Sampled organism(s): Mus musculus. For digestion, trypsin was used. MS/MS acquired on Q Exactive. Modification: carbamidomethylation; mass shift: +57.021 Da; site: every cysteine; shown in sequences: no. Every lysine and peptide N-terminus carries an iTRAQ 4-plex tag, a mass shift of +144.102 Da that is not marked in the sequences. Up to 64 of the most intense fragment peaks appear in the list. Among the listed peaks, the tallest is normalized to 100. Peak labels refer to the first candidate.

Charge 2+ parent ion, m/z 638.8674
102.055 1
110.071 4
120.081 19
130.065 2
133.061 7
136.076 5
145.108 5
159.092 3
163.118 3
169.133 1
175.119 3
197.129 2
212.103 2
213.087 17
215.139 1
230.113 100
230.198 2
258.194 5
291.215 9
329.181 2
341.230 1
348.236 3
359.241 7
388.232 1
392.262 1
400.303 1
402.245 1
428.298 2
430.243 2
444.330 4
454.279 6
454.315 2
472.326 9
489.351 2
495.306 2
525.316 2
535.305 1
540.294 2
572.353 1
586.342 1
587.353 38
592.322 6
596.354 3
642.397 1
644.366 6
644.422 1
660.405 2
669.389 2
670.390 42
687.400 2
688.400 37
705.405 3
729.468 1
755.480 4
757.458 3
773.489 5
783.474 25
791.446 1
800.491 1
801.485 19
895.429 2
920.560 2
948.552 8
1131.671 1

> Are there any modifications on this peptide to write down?
No reportable modification.

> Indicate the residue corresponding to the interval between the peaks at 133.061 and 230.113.
With a residue mass of 97.053, proline (P) matches the gap of 97.052.

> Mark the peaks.
y1 +N at 133.061; y2 +P at 230.113; y3 +V at 329.181; b1 +L at 258.194; b2 +T at 359.241; b3 +L at 472.326; b4 +D at 587.353; b5 +T at 688.400; b6 +I at 801.485; b7 +F at 948.552; y2-H2O at 212.103; y2-NH3 at 213.087; b2-H2O at 341.230; b3-H2O at 454.315; b5-H2O at 670.390; b6-H2O at 783.474; a1 at 230.198; a3 at 444.330; a5 at 660.405; a6 at 773.489; a7 at 920.560; int. VP-CO at 169.133; int. VP at 197.129; int. TL at 215.139; Imm-F at 120.081; cleaved tag at 145.108

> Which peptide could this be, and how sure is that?
LTLDTIFVPN, probability 0.99

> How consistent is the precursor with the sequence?
The calculated m/z is 638.8671, so the error is +0.5 ppm.

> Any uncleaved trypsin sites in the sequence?
None.

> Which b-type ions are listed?
b1, b2, b3, b4, b5, b6 and b7.